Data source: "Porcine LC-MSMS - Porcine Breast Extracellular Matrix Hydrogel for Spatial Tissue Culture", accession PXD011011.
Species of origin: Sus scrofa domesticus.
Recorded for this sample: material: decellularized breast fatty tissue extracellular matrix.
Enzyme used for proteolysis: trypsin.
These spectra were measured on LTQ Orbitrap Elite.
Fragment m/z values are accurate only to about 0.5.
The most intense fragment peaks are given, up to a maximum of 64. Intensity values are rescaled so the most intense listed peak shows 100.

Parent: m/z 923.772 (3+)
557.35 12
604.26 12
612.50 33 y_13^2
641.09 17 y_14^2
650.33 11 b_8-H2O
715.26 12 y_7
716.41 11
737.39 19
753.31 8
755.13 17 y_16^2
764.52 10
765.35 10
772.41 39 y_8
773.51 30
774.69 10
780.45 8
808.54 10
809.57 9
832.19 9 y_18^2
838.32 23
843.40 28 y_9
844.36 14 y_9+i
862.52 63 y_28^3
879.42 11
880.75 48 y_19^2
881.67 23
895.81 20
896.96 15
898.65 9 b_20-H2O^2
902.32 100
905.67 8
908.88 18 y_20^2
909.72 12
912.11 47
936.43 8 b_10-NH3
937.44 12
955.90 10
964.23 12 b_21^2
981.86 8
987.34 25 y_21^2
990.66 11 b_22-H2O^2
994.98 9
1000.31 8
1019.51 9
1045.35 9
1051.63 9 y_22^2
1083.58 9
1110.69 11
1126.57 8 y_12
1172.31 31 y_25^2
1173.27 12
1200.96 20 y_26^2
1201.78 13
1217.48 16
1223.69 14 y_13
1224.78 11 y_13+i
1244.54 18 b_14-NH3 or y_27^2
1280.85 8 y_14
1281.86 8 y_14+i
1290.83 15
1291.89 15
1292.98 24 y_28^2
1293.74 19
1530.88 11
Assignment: QGPSGPSGERGPPGPMGPP(ox)GLAGPP(ox)GESGR
Estimated probability: 0.50
Other contenders: QGPSGPSGERGPP(ox)GPMGPPGLAGPP(ox)GESGR - 0.10; something unlisted - 0.40
These differ only in where the modification sits.
Observed mass: 2768.294 Da